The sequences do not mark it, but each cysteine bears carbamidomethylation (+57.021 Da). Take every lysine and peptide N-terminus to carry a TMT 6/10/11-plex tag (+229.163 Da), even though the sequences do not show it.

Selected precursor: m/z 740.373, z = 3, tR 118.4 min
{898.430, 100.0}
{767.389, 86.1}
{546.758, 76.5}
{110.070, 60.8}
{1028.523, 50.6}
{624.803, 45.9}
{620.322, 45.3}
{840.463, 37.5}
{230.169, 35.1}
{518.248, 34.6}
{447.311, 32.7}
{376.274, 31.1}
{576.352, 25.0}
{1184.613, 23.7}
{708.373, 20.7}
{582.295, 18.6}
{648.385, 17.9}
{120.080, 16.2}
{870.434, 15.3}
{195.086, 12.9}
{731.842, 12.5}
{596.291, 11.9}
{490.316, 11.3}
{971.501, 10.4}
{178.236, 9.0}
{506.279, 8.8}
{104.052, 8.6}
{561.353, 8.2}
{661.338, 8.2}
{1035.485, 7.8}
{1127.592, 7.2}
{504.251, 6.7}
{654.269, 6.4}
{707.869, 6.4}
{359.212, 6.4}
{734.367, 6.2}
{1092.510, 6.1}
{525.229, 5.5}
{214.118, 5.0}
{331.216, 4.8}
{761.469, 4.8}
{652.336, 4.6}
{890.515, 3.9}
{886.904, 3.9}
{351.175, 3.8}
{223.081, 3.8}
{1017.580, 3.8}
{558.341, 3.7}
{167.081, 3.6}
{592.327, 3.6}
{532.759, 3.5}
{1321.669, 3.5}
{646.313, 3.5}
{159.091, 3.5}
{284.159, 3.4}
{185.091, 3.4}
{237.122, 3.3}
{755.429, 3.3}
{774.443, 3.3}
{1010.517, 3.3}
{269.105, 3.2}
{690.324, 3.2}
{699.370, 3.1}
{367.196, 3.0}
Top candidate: EFNFMHGVGMTYEAK - very high, 99%
Mods: only the fixed ones
Theoretical neutral mass: 2218.0957 Da
Neutral mass: 2218.097 Da
Order not shown by the fragments: T11-Y12
Fragment ions:
ion	m/z
Imm-M	104.052
Imm-H	110.070
Imm-F	120.080
HG internal	195.086
GVG internal	214.118
intact tag	230.169
MH internal	269.105
a1	331.216
HGVG internal	351.175
b1	359.212
y1	376.274
y2	447.311
b2	506.279
b6 2+	518.248
b7 2+	546.758
y3-H2O	558.341
y3	576.352
a3	592.327
b8 2+	596.291
b3	620.322
b9 2+	624.803
y10-H2O 2+	652.336
y10 2+	661.338
b10 2+	690.324
b11-H2O 2+	731.842
parent-H2O 3+	734.367
b4	767.389
y5	840.463
a5	870.434
b13 2+	886.904
b5	898.430
y6	971.501
y7-H2O	1010.517
y7	1028.523
b6	1035.485
b7	1092.510
y8	1127.592
y9	1184.613
y10	1321.669

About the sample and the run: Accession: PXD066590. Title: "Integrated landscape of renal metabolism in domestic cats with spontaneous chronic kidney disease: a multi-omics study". In terms of species, the sample is from Felis catus. Experimental condition: material: kidney cortex. Enzyme used for proteolysis: trypsin. Which instrument? Orbitrap Fusion Lumos.